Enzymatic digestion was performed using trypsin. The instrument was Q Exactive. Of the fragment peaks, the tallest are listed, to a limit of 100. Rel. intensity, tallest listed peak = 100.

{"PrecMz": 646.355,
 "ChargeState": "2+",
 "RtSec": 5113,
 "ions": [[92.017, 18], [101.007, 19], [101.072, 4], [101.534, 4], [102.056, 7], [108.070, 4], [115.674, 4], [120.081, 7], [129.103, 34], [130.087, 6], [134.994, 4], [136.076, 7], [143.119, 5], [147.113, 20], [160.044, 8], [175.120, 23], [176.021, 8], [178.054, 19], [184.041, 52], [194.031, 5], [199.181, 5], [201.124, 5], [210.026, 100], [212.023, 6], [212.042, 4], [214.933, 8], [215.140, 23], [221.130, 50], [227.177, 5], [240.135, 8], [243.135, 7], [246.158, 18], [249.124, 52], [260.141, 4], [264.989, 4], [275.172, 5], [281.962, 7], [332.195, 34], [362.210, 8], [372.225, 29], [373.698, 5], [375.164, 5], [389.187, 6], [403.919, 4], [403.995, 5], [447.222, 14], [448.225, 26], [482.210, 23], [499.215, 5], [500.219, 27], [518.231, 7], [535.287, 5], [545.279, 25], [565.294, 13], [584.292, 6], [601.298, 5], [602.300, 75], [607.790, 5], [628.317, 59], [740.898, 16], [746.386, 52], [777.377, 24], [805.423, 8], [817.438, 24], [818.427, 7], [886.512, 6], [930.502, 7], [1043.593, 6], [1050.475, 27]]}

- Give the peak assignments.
  imm F at 120.081; y1-H2O at 129.103; y1-NH3 at 130.087; imm Y at 136.076; y1 at 147.113; a2 at 221.130; b2 at 249.124; y3 at 275.172; b3 at 362.210; y4 at 372.225; y7^2 at 373.698; y5 at 535.287; y7 at 746.386; y9 at 930.502; y10 at 1043.593

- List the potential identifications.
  {"TFILAPNYPAGK": 0.99}